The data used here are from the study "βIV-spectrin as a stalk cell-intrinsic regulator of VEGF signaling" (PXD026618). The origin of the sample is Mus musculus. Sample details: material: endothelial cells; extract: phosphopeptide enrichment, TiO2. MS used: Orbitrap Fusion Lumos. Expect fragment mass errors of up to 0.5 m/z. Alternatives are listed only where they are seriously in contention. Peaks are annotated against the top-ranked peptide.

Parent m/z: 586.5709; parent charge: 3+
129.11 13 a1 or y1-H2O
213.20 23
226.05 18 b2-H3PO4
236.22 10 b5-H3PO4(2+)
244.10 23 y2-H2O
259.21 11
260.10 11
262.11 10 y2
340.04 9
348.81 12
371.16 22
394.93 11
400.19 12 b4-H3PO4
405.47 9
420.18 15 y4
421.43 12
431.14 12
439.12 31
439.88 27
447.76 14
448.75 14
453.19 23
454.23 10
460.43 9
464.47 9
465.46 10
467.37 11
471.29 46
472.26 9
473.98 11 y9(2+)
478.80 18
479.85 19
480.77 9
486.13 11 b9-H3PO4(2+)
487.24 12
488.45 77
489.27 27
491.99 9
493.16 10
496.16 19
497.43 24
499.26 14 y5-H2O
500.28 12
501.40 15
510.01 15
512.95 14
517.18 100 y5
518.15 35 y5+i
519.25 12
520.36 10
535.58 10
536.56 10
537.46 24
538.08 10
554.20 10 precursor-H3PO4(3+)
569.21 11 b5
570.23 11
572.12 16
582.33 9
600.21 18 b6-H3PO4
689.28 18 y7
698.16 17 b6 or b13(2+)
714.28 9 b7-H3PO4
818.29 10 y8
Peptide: RS(+79.97)SSAENQEGDPGTDK
Chance of being right: 0.75
Next best: RSS(+79.97)SAENQEGDPGTDK 0.20
The doubt is over which residue is modified.
Taxon: Mus musculus | Measured neutral mass: 1756.691 Da